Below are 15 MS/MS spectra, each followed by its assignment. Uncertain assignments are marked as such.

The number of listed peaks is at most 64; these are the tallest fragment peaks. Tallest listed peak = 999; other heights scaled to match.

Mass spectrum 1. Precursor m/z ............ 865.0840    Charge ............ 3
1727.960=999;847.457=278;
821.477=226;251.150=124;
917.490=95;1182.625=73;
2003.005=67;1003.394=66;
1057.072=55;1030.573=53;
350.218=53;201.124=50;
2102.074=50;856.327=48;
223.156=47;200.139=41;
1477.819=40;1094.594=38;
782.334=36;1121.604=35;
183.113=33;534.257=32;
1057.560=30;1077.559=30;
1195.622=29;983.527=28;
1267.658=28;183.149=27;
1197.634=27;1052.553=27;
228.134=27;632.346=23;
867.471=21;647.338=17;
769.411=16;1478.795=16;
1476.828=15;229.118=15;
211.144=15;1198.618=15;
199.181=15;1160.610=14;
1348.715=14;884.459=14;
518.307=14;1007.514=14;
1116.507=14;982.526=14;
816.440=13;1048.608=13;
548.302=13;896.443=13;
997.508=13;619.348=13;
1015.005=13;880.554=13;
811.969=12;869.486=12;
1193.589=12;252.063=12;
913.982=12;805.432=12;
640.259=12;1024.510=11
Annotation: b6+ (640.259), b14++ (782.334), y7+ (816.440), b8+ (856.327), y8+ (917.490), b9+ (1003.394), y9+ (1030.573), y10-NH3+ (1160.610), y12+ (1348.715)
Ranked matches:
1) HGDAQMTDFIEGNFLTEQVEAIK - 90%
Theoretical neutral mass: 2592.2166 Da
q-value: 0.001

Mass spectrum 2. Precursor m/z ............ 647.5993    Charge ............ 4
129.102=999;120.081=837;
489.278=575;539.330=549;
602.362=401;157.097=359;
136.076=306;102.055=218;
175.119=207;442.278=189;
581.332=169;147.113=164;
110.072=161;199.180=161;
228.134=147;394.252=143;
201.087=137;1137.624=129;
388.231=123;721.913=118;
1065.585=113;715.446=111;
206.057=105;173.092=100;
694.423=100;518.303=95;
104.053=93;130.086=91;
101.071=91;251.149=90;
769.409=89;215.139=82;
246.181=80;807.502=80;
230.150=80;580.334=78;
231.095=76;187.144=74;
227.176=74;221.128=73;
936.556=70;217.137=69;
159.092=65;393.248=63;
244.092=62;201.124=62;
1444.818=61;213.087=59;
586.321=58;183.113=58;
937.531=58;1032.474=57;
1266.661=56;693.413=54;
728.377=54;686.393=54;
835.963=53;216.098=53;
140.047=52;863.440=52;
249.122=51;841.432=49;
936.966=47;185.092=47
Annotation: immonium Q (101.071), immonium E (102.055), immonium M (104.053), y1+ (175.119), b2+ (230.150), y3+ (388.231), y4+ (489.278), b5+ (586.321), y5+ (602.362), y6+ (715.446), y12++ (721.913), internal PRMITE (728.377), y14++ (835.963), b15-H2O++ (863.440), b16++ (936.966)
Ranked matches:
1) TKQDLTTEDIPRMITEIITNVR - 90%
Theoretical neutral mass: 2586.3687 Da
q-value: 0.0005

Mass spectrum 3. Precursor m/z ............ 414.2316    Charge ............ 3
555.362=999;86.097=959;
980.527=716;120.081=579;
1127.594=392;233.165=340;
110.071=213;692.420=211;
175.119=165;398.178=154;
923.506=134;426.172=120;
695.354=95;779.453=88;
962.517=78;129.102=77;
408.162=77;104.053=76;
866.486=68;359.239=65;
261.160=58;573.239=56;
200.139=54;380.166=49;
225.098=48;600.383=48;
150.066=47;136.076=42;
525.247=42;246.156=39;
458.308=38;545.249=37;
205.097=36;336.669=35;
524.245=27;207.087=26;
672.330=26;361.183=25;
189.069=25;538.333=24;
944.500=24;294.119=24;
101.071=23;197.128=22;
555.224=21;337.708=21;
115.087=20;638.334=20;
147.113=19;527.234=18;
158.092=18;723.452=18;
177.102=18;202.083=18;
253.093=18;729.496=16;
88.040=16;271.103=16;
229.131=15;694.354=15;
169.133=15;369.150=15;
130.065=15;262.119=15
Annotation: immonium L/I (86.097), immonium H (110.071), immonium F (120.081), y1-NH3+ (158.092), internal PV-CO (169.133), y1+ (175.119), internal FG-CO (177.102), internal PV (197.128), internal GGS (202.083), internal FG (205.097), internal SH-H2O (207.087), internal SH (225.098), y2-NH3+ (229.131), a2+ (233.165), y2+ (246.156), b2+ (261.160), internal FGG (262.119), y3+ (359.239), internal GSSH (369.150), y4+ (458.308), y5-NH3+ (538.333), y5+ (555.362), y6+ (692.420), y7+ (779.453), y8+ (866.486), y9+ (923.506), y10-H2O+ (962.517), y10+ (980.527), y11+ (1127.594)
Ranked matches:
1) IFGGSSHPVLAR - 99%
Theoretical neutral mass: 1239.6724 Da
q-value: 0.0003

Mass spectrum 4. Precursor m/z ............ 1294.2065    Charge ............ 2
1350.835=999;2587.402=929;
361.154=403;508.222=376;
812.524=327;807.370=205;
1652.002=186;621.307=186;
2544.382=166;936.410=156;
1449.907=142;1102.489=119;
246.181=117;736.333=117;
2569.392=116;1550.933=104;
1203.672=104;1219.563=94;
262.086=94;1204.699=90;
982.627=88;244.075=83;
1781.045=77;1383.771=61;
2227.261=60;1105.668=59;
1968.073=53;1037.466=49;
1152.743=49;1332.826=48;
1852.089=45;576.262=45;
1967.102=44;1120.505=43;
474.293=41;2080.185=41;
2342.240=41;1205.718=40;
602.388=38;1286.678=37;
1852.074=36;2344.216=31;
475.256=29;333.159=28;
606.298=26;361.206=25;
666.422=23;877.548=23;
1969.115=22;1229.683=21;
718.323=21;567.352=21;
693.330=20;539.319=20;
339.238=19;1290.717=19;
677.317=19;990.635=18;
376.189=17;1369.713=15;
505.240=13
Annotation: y2+ (246.181), y3+ (361.206), y4+ (474.293), b16+ (1652.002), b17+ (1781.045), b19-H2O+ (1967.102), b19-NH3+ (1968.073), b22+ (2342.240), y22-NH3+ (2344.216), precursor+ (2587.402)
Ranked matches:
1) ILAAILLLGNVQFVEGEGM[+15.9949]ELDVK - 60%

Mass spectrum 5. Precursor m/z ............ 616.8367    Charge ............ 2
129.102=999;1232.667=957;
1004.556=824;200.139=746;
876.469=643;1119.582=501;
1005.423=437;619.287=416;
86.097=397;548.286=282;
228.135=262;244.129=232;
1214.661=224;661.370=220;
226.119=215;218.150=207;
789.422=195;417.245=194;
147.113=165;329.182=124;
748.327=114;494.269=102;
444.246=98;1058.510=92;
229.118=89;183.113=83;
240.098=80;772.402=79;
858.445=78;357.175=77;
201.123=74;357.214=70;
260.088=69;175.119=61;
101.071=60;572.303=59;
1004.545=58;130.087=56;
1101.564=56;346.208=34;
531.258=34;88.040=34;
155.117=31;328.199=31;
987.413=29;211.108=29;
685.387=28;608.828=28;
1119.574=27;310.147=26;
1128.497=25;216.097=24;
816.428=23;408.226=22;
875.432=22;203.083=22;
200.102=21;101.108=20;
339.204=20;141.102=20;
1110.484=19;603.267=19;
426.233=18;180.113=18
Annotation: immonium L/I (86.097), immonium D (88.040), immonium Q (101.071), immonium K (101.108), y1-H2O+ (129.102), y1-NH3+ (130.087), y1+ (147.113), internal AQ (200.102), y2-H2O+ (200.139), a2+ (201.123), internal MA (203.083), b2-H2O+ (211.108), internal SQ (216.097), y2+ (218.150), b2+ (229.118), internal DK (244.129), y3-H2O+ (328.199), y3-NH3+ (329.182), b3-H2O+ (339.204), y3+ (346.208), b3+ (357.214), y4+ (417.245), b4-H2O+ (426.233), b4+ (444.246), y9-NH3++ (494.269), y5-NH3+ (531.258), y5+ (548.286), b5+ (572.303), y6+ (661.370), b6+ (685.387), y7-NH3+ (772.402), y7+ (789.422), b7+ (816.428), y8-H2O+ (858.445), y9+ (1004.556), y10-H2O+ (1101.564), y10+ (1119.582), precursor+ (1232.667)
Ranked matches:
1) IDKSQIMAQAK - 99%
Theoretical neutral mass: 1231.6595 Da
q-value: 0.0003

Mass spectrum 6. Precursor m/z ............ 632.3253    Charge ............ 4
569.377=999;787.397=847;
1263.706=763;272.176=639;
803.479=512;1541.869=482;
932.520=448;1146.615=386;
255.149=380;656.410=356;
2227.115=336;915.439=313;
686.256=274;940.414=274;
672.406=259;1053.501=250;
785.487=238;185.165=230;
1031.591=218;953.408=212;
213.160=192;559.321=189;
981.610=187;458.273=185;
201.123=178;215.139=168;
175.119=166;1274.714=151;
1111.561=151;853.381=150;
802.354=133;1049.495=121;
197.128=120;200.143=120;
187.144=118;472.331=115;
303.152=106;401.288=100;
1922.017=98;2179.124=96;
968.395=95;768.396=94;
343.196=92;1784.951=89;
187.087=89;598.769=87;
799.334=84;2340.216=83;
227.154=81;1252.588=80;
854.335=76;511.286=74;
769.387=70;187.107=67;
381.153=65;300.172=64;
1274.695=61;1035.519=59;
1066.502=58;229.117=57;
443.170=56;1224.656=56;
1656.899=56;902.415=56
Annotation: y1+ (175.119), internal IS (201.123), internal VE (229.117), a2+ (272.176), b2+ (300.172), internal VKD (343.196), internal HQD (381.153), y3+ (401.288), internal SSMH (443.170), internal PAVKD (511.286), y5+ (569.377), y6+ (656.410), y7+ (803.479), y8+ (932.520), b8-NH3+ (968.395), y9+ (1031.591), y10+ (1146.615), b11+ (1252.588), y11+ (1274.714), y14+ (1541.869), y15+ (1656.899), y16+ (1784.951), y17+ (1922.017), y20+ (2227.115), y21+ (2340.216)
Ranked matches:
1) WISSMHQDPAVKDVEFSPALLR - 99%
Theoretical neutral mass: 2525.2737 Da
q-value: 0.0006

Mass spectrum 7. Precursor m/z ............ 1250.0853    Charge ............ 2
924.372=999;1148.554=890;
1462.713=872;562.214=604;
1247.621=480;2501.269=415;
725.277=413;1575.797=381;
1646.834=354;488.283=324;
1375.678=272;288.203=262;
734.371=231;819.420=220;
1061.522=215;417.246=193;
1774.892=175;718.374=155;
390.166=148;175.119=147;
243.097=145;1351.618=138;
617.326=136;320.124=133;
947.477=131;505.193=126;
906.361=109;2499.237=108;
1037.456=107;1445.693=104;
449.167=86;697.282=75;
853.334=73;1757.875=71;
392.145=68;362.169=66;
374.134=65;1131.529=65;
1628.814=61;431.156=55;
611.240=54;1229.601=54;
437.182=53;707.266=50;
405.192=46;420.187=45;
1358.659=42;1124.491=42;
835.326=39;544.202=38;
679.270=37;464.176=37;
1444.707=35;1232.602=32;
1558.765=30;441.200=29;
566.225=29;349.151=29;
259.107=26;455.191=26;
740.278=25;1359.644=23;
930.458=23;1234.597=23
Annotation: y1+ (175.119), b2+ (243.097), y2+ (288.203), internal FDG (320.124), internal GYQ (349.151), a3+ (362.169), internal EFD-H2O (374.134), b3+ (390.166), internal EFD (392.145), y3+ (417.246), internal GYQA (420.187), internal EFDG (449.167), internal DGYQ (464.176), y4+ (488.283), b4+ (505.193), b5-H2O+ (544.202), b5+ (562.214), y5+ (617.326), a6+ (697.282), b6-H2O+ (707.266), y6+ (718.374), b6+ (725.277), y7+ (819.420), b7-H2O+ (835.326), b7+ (853.334), b8-H2O+ (906.361), b8+ (924.372), y8-NH3+ (930.458), y8+ (947.477), b9+ (1037.456), y9+ (1061.522), b10+ (1124.491), y10-NH3+ (1131.529), y10+ (1148.554), y11-H2O+ (1229.601), y11+ (1247.621), b12+ (1351.618), y12-NH3+ (1358.659), y12+ (1375.678), y13-H2O+ (1444.707), y13-NH3+ (1445.693), y13+ (1462.713), y14-NH3+ (1558.765), y14+ (1575.797), y15-H2O+ (1628.814), y15+ (1646.834), y16-NH3+ (1757.875), y16+ (1774.892)
Ranked matches:
1) [+42.0106]-AEFDGYQALSQVSNQTTEAEIR - 99%
Theoretical neutral mass: 2498.1561 Da
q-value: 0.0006

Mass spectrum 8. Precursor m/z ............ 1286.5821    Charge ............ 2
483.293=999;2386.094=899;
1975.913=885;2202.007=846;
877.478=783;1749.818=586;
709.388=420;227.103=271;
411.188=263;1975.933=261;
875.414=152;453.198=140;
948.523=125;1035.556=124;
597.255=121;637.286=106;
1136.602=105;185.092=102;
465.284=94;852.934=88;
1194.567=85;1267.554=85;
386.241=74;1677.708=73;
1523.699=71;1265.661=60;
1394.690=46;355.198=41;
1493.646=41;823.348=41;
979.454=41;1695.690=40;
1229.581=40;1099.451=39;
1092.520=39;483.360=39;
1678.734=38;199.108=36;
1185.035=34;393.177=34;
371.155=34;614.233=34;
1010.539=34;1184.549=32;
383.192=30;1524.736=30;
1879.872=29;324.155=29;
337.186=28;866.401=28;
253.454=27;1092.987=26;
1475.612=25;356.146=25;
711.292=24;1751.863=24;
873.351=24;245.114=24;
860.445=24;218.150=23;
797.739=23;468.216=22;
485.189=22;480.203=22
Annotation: internal PS (185.092), internal PE-CO (199.108), y2+ (218.150), internal PE (227.103), internal PEP (324.155), internal APAP (337.186), internal EPE (356.146), b4+ (371.155), y4+ (386.241), internal PSPE (411.188), internal PEPE (453.198), b5+ (468.216), y5+ (483.293), internal EPEE (485.189), b6+ (597.255), internal PEEEE (614.233), internal PSPEPE (637.286), y7+ (709.388), b8+ (823.348), y9-NH3+ (860.445), y17-H2O++ (866.401), y17++ (875.414), y9+ (877.478), y10+ (948.523), y19-H2O++ (979.454), y11+ (1035.556), y21-NH3++ (1092.987), y12+ (1136.602), y23-H2O++ (1184.549), y23-NH3++ (1185.035), y14+ (1394.690), b16+ (1695.690), y17+ (1749.818), y19+ (1975.913), y21+ (2202.007), y23+ (2386.094)
Ranked matches:
1) DAPSPEPEPEEEETSAPAPEPPAAK - 99%
Theoretical neutral mass: 2571.1500 Da
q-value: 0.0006

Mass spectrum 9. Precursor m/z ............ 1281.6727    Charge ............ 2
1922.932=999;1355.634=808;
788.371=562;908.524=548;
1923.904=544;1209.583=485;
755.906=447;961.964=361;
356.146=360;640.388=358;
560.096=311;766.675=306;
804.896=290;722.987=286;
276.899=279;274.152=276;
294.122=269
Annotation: b5+ (640.388), y15++ (961.964), y15+ (1922.932)
Ranked matches:
1) LRKQNGHC[+57.0215]PPGLWLWLWLC[+57.0215]K - 60%

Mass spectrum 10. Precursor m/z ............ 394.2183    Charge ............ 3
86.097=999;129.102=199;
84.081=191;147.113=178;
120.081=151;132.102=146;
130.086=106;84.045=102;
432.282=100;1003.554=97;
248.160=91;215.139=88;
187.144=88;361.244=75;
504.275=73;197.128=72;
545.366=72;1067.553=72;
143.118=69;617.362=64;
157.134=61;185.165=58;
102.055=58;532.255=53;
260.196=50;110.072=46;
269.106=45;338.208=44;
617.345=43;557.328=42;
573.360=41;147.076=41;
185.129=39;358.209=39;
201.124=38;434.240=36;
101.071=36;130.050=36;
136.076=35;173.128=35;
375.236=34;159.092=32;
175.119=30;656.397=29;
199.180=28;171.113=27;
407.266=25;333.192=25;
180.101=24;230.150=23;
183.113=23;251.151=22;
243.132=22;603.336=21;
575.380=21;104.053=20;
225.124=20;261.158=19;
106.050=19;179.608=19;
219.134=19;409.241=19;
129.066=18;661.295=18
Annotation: immonium E-H2O (84.045), immonium K-NH3 (84.081), immonium L/I (86.097), immonium E (102.055), immonium M (104.053), immonium F (120.081), y1-H2O+ (129.102), y1-NH3+ (130.086), y1+ (147.113), b2-CH4SO+ (197.128), y2+ (260.196), y3+ (407.266), b4+ (532.255), y8-CH4SO+ (1003.554), y8+ (1067.553)
Ranked matches:
1) LM[+15.9949]RDIEFLK - 99%
Theoretical neutral mass: 1179.6322 Da
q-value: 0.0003

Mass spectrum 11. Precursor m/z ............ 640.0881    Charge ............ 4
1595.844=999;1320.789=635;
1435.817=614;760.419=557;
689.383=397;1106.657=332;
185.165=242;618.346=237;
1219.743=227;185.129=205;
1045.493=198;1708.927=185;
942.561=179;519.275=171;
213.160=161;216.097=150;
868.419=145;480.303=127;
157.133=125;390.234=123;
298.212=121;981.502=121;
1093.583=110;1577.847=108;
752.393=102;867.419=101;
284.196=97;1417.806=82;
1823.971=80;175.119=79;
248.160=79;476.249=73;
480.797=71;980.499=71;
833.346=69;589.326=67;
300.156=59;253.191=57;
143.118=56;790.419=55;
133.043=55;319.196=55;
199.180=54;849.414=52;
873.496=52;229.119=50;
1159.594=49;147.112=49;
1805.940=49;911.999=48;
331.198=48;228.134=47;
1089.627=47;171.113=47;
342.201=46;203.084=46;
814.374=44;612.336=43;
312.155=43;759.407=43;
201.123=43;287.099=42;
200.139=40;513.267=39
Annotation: immonium C(cam) (133.043), y1+ (175.119), internal LN-CO (200.139), b2+ (216.097), internal LN (228.134), y8++ (480.303), b8+ (849.414), y15++ (911.999), y8-NH3+ (942.561), y9-NH3+ (1089.627), y9+ (1106.657), y10+ (1219.743), y11+ (1320.789), y12-H2O+ (1417.806), y12+ (1435.817), y13-H2O+ (1577.847), y13+ (1595.844), y14+ (1708.927), y15-NH3+ (1805.940)
Ranked matches:
1) TNFTGTLNIC[+57.0215]DTLFPLLRPHAR - 90%
Theoretical neutral mass: 2556.3271 Da
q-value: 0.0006

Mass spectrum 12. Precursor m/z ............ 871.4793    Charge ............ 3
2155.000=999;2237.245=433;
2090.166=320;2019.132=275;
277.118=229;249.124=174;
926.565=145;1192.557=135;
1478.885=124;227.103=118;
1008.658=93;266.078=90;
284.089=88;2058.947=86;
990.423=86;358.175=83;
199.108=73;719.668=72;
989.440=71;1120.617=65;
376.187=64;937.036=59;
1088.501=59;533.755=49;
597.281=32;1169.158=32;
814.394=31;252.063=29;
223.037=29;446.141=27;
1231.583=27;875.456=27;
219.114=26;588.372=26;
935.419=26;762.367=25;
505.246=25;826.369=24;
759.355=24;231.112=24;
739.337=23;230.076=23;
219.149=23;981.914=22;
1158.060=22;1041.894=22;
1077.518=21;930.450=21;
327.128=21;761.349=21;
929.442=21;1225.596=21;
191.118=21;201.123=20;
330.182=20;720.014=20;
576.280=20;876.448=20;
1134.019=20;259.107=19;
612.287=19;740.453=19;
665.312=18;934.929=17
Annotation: internal FA-CO (191.118), internal FA (219.114), a2+ (249.124), b2-H2O+ (259.107), b2+ (277.118), b3-H2O+ (358.175), b3+ (376.187), b4-H2O+ (505.246), b5-H2O+ (576.280), y5+ (588.372), y7-H2O+ (740.453), y9+ (926.565), b11+ (1231.583), y14+ (1478.885), y19+ (2019.132), y20+ (2090.166), y21+ (2237.245)
Ranked matches:
1) EFVFAFANAHPVKDLPAAVLNLTK - 90%
Theoretical neutral mass: 2611.4162 Da
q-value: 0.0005

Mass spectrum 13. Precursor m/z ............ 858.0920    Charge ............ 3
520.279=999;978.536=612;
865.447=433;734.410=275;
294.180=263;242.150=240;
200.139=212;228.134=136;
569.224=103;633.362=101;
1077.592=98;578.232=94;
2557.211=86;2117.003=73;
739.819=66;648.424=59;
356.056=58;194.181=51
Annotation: a2+ (200.139), b2+ (228.134), internal LQ (242.150), y2+ (294.180), y4+ (520.279), y5+ (633.362), y6+ (734.410), y7+ (865.447), y8+ (978.536), y9+ (1077.592)
Ranked matches:
1) NLGNTC[+57.0215]YMNSVLQVLMTLPEFK - 90%
Theoretical neutral mass: 2571.2535 Da
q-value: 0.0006

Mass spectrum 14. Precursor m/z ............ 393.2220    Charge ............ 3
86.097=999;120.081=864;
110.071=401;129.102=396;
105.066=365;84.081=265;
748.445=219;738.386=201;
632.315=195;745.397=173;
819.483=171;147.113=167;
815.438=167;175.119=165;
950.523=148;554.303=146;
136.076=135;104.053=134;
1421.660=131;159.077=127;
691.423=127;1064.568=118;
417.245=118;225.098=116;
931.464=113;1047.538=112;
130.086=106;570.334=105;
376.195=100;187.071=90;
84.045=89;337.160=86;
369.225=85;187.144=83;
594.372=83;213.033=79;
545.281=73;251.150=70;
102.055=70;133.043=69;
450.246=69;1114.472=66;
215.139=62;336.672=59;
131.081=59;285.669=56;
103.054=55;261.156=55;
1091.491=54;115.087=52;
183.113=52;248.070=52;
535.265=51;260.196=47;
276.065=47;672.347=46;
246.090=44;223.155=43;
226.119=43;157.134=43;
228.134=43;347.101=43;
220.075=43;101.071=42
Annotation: immonium K-NH3 (84.081), immonium L/I (86.097), immonium M (104.053), y1+ (175.119), internal AGP (226.119), b2+ (228.134), y3+ (369.225), y5+ (594.372), y6+ (691.423), y7+ (748.445), y8+ (819.483), y9+ (950.523), y10-NH3+ (1047.538), y10+ (1064.568)
Ranked matches:
1) INMAGPPKPPR - 99%
Theoretical neutral mass: 1176.6437 Da
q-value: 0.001

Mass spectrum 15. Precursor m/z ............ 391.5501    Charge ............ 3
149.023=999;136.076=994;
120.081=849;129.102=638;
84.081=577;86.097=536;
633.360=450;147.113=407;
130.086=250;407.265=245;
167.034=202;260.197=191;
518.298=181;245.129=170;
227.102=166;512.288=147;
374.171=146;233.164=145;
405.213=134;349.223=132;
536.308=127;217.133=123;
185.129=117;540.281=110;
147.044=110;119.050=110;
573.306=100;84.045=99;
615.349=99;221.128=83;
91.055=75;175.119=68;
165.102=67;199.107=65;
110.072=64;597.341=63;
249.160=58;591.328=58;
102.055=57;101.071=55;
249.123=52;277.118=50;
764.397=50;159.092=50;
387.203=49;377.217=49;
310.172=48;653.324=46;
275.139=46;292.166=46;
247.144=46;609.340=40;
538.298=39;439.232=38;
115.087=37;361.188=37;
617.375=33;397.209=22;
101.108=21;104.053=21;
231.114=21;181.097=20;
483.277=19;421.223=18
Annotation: immonium E-H2O (84.045), immonium K-NH3 (84.081), immonium L/I (86.097), immonium K (101.108), immonium E (102.055), immonium F (120.081), y1-H2O+ (129.102), y1-NH3+ (130.086), immonium Y (136.076), y1+ (147.113), internal TP-H2O (181.097), internal TP (199.107), internal FT-CO (221.128), internal PE (227.102), internal FT-H2O (231.114), internal FT (249.123), y2+ (260.197), b2-NH3+ (275.139), internal EF (277.118), b2+ (292.166), internal PEF (374.171), internal KFT (377.217), y3+ (407.265), b3-H2O+ (421.223), b3+ (439.232), a4+ (512.288), y4-H2O+ (518.298), y4+ (536.308), b4+ (540.281), y5-H2O+ (615.349), y5+ (633.360)
Ranked matches:
1) YKFTPEFLK - 99%
Theoretical neutral mass: 1171.6277 Da
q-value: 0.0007

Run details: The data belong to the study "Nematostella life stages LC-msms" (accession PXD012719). The specimen is from Nematostella vectensis. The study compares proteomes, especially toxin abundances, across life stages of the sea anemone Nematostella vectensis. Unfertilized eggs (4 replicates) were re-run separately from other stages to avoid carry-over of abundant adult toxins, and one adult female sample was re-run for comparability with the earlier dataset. Cleaved with trypsin. Mass spectrometer used: Q Exactive. Note that fragments of known charge are reported as if singly charged.